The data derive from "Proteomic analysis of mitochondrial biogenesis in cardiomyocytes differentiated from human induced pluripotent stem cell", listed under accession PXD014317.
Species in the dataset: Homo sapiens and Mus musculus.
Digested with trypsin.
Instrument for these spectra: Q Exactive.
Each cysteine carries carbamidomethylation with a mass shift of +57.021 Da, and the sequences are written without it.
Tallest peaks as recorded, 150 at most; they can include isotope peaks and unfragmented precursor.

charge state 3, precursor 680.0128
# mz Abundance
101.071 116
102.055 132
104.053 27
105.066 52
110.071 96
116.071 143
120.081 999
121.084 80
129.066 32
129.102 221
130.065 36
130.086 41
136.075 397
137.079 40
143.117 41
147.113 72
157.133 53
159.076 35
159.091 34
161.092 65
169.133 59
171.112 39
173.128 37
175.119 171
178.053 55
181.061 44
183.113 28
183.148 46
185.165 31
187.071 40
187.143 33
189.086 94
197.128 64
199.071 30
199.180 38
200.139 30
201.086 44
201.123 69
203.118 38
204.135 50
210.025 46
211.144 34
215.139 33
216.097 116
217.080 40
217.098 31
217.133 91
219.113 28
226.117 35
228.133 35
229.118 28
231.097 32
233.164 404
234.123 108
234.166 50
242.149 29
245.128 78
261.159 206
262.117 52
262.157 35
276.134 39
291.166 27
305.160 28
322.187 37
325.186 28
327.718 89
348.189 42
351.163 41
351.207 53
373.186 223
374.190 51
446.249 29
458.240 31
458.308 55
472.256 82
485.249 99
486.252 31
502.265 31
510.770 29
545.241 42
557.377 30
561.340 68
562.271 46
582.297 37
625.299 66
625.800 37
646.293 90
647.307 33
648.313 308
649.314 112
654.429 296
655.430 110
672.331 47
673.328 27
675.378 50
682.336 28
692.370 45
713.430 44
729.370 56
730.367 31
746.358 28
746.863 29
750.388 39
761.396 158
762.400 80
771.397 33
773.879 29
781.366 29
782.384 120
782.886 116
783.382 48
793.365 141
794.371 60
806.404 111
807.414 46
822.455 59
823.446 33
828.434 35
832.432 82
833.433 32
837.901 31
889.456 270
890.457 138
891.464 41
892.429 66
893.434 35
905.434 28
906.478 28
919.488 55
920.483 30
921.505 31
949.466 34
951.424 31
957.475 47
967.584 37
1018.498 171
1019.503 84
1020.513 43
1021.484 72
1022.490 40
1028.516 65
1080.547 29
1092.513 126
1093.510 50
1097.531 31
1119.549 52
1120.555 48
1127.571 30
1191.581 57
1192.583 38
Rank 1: TSFKVENLTEGAIYYFR
Match probability: 0.99
Chemical formula: C95H140N22O28
Precursor mass error: -2.0 ppm
Share of listed intensity explained: 37%
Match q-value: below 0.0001
Source protein: Titin (TTN, Q8WZ42)
Protein positions: 25099-25115
Protein's organism: Homo sapiens
Precursor neutral mass: 2037.017 Da
Annotated peaks:
| m/z | ion |
|---|---|
| 120.081 | immonium F |
| 136.075 | immonium Y |
| 648.313 | y_4 |
| 889.456 | y_7 |
| 1018.498 | y_8 |
| 175.119 | y_1 |
| 761.396 | y_5 |
| 890.457 | y_7 isotope |
| 102.055 | immonium E |
| 649.314 | y_4 isotope |
| 806.404 | b_7 |
| 485.249 | y_3 |
| 189.086 | b_2 |
| 1019.503 | y_8 isotope |
| 832.432 | y_6 |
| 762.400 | y_5 isotope |
| 121.084 | immonium F isotope |
| 161.092 | a_2 |
| 919.488 | b_8 |
| 1119.549 | y_9 |
| 1120.555 | y_9 isotope |
| 807.414 | b_7 isotope |
| 1020.513 | y_8 2nd isotope |
| 348.189 | int AIY |
| 891.464 | y_7 2nd isotope |
| 137.079 | immonium Y isotope |
| 322.187 | y_2 |
| 833.433 | y_6 isotope |
| 486.252 | y_3 isotope |
| 510.770 | b_9^2 |
| 242.149 | int GAI |
| 305.160 | y_2-17 |